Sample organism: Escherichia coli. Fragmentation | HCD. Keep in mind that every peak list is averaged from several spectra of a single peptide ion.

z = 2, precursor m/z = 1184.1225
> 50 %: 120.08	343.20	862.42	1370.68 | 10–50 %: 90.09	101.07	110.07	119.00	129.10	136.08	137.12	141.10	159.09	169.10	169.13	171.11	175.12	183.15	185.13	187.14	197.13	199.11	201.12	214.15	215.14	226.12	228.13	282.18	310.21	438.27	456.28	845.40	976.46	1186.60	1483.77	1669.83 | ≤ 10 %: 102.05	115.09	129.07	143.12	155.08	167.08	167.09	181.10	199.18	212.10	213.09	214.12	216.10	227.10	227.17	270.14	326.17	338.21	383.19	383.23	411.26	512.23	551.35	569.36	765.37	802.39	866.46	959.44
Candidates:
1) TIQLLEGELPSPINPPSGCVFR [very high]
Formula: C106H171N27O32S
Theoretical neutral mass: 2366.2304 Da
Explained intensity: 58%
Bond coverage: 12 of 21
Residues the ladder does not order: T1-I2, G7-E8, P10-S11, P12-I13, P16-F21
Fragment ions: 101.07: Q immonium, 102.05: E immonium, 120.08: F immonium, 175.12: y1, 187.14: a2, 197.13: b2-H2O, 199.18: int LL-CO, 212.10: int NP, 215.14: b2, 227.17: int LL, 228.13: int IN, 326.17: b3-NH3, 343.20: b3, 438.27: b4-H2O, 456.28: b4, 551.35: b5-H2O, 569.36: b5, 765.37: y7, 845.40: y8-NH3, 862.42: y8, 866.46: b8-H2O, 959.44: y9-NH3, 976.46: y9, 1186.60: y11, 1370.68: y13, 1483.77: y14, 1669.83: y16